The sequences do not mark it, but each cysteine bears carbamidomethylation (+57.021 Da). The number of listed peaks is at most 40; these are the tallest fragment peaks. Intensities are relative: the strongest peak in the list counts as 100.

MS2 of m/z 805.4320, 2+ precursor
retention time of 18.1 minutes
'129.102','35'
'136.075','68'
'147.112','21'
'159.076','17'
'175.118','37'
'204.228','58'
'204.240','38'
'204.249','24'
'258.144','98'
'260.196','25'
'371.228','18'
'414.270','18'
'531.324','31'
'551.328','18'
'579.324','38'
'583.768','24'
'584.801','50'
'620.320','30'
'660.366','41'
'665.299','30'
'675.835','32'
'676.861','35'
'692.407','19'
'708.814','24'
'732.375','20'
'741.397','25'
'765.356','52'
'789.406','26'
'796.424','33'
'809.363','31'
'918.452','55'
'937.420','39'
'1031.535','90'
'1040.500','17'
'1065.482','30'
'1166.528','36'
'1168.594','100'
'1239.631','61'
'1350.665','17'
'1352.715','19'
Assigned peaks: 129.102 = y1-18, 147.112 = y1, 159.076 = b2, 258.144 = b3, 260.196 = y2, 371.228 = b4, 531.324 = y4, 551.328 = a6, 579.324 = b6, 584.801 = y9^2+, 620.320 = y10^2+, 660.366 = y5, 675.835 = b12^2+, 676.861 = y11^2+, 692.407 = b7, 732.375 = b13^2+, 789.406 = y6, 796.424 = parent-18^2+, 918.452 = y7, 1031.535 = y8, 1168.594 = y9, 1239.631 = y10, 1350.665 = b12, 1352.715 = y11
Assignment: TGVLAHLEEERDLK
P(correct): 99%
Modifications: none
Molecular formula: C69H116N20O24
Calculated mass: 1608.8471 Da
Precursor error: +1.4 ppm
Share of listed intensity explained: 63%
From protein: Myosin-11 (Myh11, O08638)
Residues: 772-785
Measured neutral mass: 1608.849 Da
Order not fixed by the main ion series: T1-G2, R11-D12

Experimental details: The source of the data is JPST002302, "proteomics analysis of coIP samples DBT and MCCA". In terms of species, the sample is from Mus musculus. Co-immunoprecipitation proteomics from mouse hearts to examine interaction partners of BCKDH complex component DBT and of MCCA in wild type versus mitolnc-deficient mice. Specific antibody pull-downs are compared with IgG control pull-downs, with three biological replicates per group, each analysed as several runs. Sample conditions: genotype: wild type; treatment: anti-MCCA antibody pull-down. Peptides were generated by digestion with trypsin. Recorded with HCD fragmentation (instrument: Q Exactive).